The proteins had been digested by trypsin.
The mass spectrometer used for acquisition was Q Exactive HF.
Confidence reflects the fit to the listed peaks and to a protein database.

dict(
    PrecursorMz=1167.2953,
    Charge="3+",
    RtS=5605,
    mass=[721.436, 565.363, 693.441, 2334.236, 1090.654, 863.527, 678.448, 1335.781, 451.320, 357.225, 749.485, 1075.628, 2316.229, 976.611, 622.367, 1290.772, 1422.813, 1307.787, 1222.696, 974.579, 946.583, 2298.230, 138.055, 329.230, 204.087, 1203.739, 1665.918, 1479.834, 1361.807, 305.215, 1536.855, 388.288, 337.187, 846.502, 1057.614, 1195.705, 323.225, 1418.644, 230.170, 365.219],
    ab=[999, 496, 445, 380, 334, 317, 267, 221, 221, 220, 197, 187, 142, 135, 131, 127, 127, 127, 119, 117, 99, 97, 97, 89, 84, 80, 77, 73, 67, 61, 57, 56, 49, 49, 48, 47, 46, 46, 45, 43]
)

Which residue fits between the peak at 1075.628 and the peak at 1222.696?
That is a gap of 147.068, so it matches phenylalanine (F) (residue mass 147.068).

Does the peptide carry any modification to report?
Yes, as follows: a TMTpro tag on K31.

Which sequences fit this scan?
- RTVPPAVPGVTFLSGGQSEEEASINLNAINK(+304.21) | 99%

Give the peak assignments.
tag ion	305.215
a3	329.230
b3	357.225
int. VPPA	365.219
y1	451.320
y2	565.363
b6	622.367
y3	678.448
a7	693.441
b7	721.436
y4	749.485
y5-NH3	846.502
y5	863.527
a10	946.583
b10	974.579
y6	976.611
b11-H2O	1057.614
b11	1075.628
y7	1090.654
y8	1203.739
b12	1222.696
y9	1290.772
a13	1307.787
b13	1335.781
y10	1361.807
b14	1422.813
b15	1479.834
b16	1536.855